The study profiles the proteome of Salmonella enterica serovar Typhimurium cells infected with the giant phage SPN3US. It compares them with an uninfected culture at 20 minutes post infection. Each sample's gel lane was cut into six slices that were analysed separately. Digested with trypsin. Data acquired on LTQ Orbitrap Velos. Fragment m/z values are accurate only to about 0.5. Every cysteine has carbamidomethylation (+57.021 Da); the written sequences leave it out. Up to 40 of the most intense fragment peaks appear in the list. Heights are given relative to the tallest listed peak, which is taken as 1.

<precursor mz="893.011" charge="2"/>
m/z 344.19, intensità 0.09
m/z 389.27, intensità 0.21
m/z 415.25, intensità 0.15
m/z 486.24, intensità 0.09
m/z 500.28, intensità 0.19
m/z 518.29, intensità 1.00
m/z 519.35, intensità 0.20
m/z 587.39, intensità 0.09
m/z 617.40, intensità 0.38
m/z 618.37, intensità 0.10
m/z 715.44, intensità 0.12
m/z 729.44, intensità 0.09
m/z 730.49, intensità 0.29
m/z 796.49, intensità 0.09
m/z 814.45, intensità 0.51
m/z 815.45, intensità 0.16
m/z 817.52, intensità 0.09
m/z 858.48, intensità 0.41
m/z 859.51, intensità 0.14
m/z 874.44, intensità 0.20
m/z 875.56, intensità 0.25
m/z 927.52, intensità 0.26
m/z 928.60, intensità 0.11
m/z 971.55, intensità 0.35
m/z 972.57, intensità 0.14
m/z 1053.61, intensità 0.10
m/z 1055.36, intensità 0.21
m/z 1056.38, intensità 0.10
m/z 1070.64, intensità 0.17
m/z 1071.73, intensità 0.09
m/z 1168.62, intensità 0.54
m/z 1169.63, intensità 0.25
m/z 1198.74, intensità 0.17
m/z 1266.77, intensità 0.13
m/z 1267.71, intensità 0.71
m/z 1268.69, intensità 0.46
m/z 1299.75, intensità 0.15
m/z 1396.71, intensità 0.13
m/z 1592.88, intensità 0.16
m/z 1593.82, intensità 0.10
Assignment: [Delta:H(2)C(2)]-FGLAATQVLQLVETLR 90%
Calculated mass: 1784.0196 Da; Explained intensity: 88%; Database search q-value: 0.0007
Peaks accounted for: 389.27 [y3], 518.29 [y4], 617.40 [y5], 730.49 [y6], 858.48 [y7], 971.55 [y8], 1070.64 [y9], 1198.74 [y10], 1299.75 [y11], 344.19 [b3], 415.25 [b4], 486.24 [b5], 587.39 [b6], 715.44 [b7], 814.45 [b8], 927.52 [b9], 1168.62 [b11], 1267.71 [b12], 1396.71 [b13], 500.28 [y4-H2O], 1053.61 [y9-NH3], 796.49 [b8-H2O], 1592.88 [b15-H2O], 519.35 [y4+i], 618.37 [y5+i], 815.45 [b8+i], 859.51 [y7+i], 928.60 [b9+i], 972.57 [y8+i], 1071.73 [y9+i], 1169.63 [b11+i], 1268.69 [b12+i], 1593.82 [b15-H2O+i]